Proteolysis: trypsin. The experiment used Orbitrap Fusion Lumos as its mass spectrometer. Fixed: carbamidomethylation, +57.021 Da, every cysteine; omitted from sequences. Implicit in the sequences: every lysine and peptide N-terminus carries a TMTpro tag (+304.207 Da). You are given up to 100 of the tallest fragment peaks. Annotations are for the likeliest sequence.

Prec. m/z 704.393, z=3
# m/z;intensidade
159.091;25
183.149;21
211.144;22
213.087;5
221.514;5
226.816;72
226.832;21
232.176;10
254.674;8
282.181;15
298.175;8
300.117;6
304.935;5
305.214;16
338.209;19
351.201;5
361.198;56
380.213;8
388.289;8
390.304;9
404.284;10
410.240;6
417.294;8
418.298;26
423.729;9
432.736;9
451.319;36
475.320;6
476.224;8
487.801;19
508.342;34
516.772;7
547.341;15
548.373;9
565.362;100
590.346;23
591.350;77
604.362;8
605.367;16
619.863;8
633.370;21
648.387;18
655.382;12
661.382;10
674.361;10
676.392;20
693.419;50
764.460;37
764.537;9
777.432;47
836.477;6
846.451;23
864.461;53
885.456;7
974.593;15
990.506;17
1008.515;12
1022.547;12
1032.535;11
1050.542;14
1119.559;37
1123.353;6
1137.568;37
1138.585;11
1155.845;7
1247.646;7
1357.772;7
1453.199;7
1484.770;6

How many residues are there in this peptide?
It has 14 residues.

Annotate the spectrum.
451.319,y1
508.342,y2
254.674,y2++
565.362,y3
693.419,y4
764.460,y5
974.593,y7
487.801,y7++
418.298,b1
547.341,b2
648.387,b3
777.432,b4
864.461,b5
1050.542,b6
1137.568,b7
676.392,y4-NH3
846.451,b5-H2O
1032.535,b6-H2O
1119.559,b7-H2O
390.304,a1
1022.547,a6
183.149,internal PL-CO
211.144,internal PL
282.181,internal PLA
298.175,internal SPL
410.240,internal PLAQ
159.091,Imm-W
305.214,cleaved tag

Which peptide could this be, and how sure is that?
IQ[Deamidated]TESWSPLAQGGK 0.99

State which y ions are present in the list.
y1, y2, y3, y4, y5 and y7.